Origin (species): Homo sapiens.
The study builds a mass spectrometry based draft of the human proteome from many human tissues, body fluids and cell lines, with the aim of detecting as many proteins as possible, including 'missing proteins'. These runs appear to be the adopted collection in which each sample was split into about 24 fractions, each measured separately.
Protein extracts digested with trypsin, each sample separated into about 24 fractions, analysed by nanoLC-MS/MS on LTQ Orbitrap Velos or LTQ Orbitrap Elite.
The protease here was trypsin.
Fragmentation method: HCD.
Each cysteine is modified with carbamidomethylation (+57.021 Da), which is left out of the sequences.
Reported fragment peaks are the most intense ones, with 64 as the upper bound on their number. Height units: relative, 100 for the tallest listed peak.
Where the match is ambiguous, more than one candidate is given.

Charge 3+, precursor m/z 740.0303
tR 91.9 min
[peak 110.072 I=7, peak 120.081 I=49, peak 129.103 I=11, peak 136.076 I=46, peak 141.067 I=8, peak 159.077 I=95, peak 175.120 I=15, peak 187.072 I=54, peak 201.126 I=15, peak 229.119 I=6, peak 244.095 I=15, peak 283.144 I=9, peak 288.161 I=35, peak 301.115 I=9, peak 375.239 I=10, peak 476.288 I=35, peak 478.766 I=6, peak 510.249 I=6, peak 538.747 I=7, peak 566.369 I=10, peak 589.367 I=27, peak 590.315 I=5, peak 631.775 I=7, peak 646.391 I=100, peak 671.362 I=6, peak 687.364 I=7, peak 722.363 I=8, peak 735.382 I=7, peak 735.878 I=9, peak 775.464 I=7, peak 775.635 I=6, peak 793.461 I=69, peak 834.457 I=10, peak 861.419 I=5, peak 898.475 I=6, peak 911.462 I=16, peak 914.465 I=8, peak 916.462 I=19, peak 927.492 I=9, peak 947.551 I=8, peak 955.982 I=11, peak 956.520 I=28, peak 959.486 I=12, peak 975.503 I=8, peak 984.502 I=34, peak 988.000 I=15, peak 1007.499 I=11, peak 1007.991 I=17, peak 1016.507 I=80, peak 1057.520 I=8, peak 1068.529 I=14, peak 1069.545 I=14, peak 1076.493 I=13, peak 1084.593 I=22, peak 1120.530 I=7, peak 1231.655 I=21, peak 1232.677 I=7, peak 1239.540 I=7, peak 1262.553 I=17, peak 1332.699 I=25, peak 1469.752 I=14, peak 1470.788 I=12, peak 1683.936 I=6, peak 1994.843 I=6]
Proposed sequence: DAGGSM(+15.99)TIHTFGAYFGLTVTR, 90%
Modifications: oxidation on M6
Formula: C98H148N26O31S
Calculated monoisotopic mass: 2217.0525 Da
Precursor error: +7.5 ppm
Matched intensity: 73%
Taxon: Homo sapiens
Peak assignments:
ion	m/z
y1	175.120
y3	375.239
y4	476.288
y5	589.367
y6	646.391
y7	793.461
y8	956.520
y8^2+	478.766
y10	1084.593
y11	1231.655
y12	1332.699
y13	1469.752
y13^2+	735.382
y17^2+	959.486
y18^2+	988.000
y19^2+	1016.507
b2	187.072
b3	244.095
b4	301.115
b13	1262.553
b13^2+	631.775
y19-CH4SO^2+	984.502
y19-H2O^2+	1007.499
y19-NH3^2+	1007.991
a2	159.077
internal TV	201.126
H immonium	110.072
F immonium	120.081
Y immonium	136.076
y13^2+ M+1	735.878